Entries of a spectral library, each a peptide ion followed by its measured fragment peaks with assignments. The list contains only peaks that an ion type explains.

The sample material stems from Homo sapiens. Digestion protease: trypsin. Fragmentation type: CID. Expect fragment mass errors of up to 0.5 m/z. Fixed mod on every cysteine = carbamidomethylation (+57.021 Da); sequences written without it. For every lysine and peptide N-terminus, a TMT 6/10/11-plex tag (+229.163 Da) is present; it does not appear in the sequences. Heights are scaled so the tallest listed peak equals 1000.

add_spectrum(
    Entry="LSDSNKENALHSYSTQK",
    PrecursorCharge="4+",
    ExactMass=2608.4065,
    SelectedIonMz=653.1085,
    data=[(766.1,1000,"b10(2+)"),(556.8,755,"b11(3+)"),(585.8,749,"b12(3+)"),(709.6,572,"b9(2+)"),(692.5,532,"y4"),(689.4,484,"y10(2+)"),(855.5,354,"y5"),(834.7,329,"b11(2+)"),(942.6,324,"y6"),(605.4,297,"y3"),(545.4,217,"b3"),(376.4,191,"y1"),(693.4,184,"y4 isotope"),(504.4,177,"y2"),(943.6,150,"y6 isotope"),(856.5,120,"y5 isotope"),(540.8,89,"y7(2+)"),(531.5,88,"y7-H2O(2+)")]
)
Estimated probability: 99%

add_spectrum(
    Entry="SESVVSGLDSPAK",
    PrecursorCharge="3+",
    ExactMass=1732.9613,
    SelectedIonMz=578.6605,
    data=[(595.9,1000,"b10(2+)"),(544.4,828,"y3"),(494.9,531,"b8(2+)"),(572.5,445,"p-H2O(3+)"),(272.8,324,"y3(2+)"),(731.5,310,"b5"),(376.4,283,"y1"),(545.4,215,"y3 isotope"),(746.5,199,"y5"),(875.5,195,"b7"),(728.5,163,"y5-H2O"),(447.5,133,"y2"),(1190.7,131,"b10"),(632.4,125,"b4"),(631.4,115,"y4"),(876.4,114,"b7 isotope"),(552.5,113,"b9(2+)"),(359.2,109,"y1-NH3"),(818.6,108,"b6"),(316.4,107,"y4(2+)"),(732.5,105,"b5 isotope"),(613.5,104,"y4-H2O"),(1191.7,100,"b10 isotope"),(450.0,99,"y7-H2O(2+)"),(438.4,98,"b7(2+)"),(635.4,94,"b11-H2O(2+)"),(729.3,94,"y5-H2O isotope"),(988.6,91,"b8")]
)
Estimated probability: 99%

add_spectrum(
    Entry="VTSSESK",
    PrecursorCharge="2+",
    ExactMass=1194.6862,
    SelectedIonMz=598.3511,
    data=[(867.5,1000,"y6"),(589.5,764,"p-H2O(2+)"),(463.4,479,"y2"),(733.4,436,"b5"),(766.4,381,"y5"),(868.4,339,"y6 isotope"),(329.3,310,"b1"),(446.3,243,"y2-NH3"),(679.4,225,"y4"),(749.4,200,"y5-NH3"),(301.4,188,"a1"),(767.5,155,"y5 isotope"),(376.4,153,"y1"),(748.5,138,"y5-H2O"),(430.4,137,"b2"),(592.3,120,"y3"),(499.3,102,"b3-H2O"),(820.5,97,"b6"),(464.4,93,"y2 isotope"),(705.5,87,"a5")]
)
Estimated probability: 99%

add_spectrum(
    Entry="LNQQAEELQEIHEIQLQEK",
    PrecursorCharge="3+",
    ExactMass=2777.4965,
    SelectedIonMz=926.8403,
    data=[(896.7,1000,"b13(2+)"),(874.6,444,"y5"),(1017.3,444,"b15(2+)"),(987.6,367,"y6"),(746.5,323,"y4"),(1073.9,308,"b16(2+)"),(1116.7,300,"y7"),(832.2,296,"b12(2+)"),(1042.6,267,"b7"),(952.9,259,"b14(2+)"),(633.4,243,"y3"),(988.6,239,"y6 isotope"),(1525.8,236,"b11"),(1526.9,214,"b11 isotope"),(1117.6,194,"y7 isotope"),(1253.8,187,"y8"),(1254.7,180,"y8 isotope"),(707.1,171,"b10(2+)"),(1412.8,161,"b10"),(627.5,152,"y8(2+)"),(1155.7,151,"b8"),(875.6,149,"y5 isotope"),(1043.6,117,"b7 isotope"),(857.6,116,"y5-NH3"),(747.5,105,"y4 isotope"),(684.0,104,"y9(2+)"),(887.7,102,"b13-H2O(2+)"),(505.4,100,"y2"),(913.5,93,"b6"),(376.4,88,"y1"),(713.4,87,"b4"),(1156.7,84,"b8 isotope"),(856.5,80,"y5-H2O"),(784.5,75,"b5"),(1098.7,68,"y7-H2O"),(1283.7,68,"b9"),(858.5,62,"y5-NH3 isotope"),(1284.6,62,"b9 isotope")]
)
Estimated probability: 99%

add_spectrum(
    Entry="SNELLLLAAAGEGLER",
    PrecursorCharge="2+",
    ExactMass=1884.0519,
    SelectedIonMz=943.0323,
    data=[(899.5,1000,"b6"),(786.4,885,"b5"),(873.4,862,"y9"),(986.5,753,"y10"),(1012.6,667,"b7"),(1099.6,667,"y11"),(900.7,628,"b6 isotope"),(1083.7,586,"b8"),(560.3,523,"b3"),(673.4,500,"b4"),(802.4,488,"y8"),(1100.7,474,"y11 isotope"),(1013.7,457,"b7 isotope"),(1212.8,457,"y12"),(987.6,452,"y10 isotope"),(787.4,436,"b5 isotope"),(1325.9,420,"y13"),(874.5,394,"y9 isotope"),(474.3,371,"y4"),(1084.7,365,"b8 isotope"),(1213.8,352,"y12 isotope"),(1326.9,349,"y13 isotope"),(1154.7,290,"b9"),(803.4,266,"y8 isotope"),(731.5,255,"y7"),(1225.8,250,"b10"),(660.3,237,"y6"),(933.8,236,"p-H2O(2+)"),(882.5,214,"b6-NH3"),(674.4,214,"b4 isotope"),(1226.8,172,"b10 isotope"),(1411.8,151,"b12"),(532.3,149,"a3"),(561.2,138,"b3 isotope")]
)
Estimated probability: 99%

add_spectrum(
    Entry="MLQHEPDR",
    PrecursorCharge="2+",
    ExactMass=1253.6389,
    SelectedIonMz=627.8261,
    data=[(868.5,1000,"b5"),(1080.6,599,"b7"),(387.3,354,"y3"),(618.6,322,"p-H2O(2+)"),(1081.6,289,"b7 isotope"),(869.5,285,"b5 isotope"),(739.4,225,"b4"),(894.5,188,"y7"),(602.4,181,"b3"),(840.5,137,"a5"),(361.3,134,"b1"),(603.2,90,"b3 isotope"),(653.3,90,"y5"),(895.4,76,"y7 isotope"),(781.4,76,"y6"),(474.4,68,"b2"),(574.4,64,"a3"),(327.2,59,"y5(2+)"),(516.4,46,"y4"),(740.4,44,"b4 isotope"),(388.3,44,"y3 isotope"),(333.3,41,"a1"),(711.4,33,"a4")]
)
Estimated probability: 99%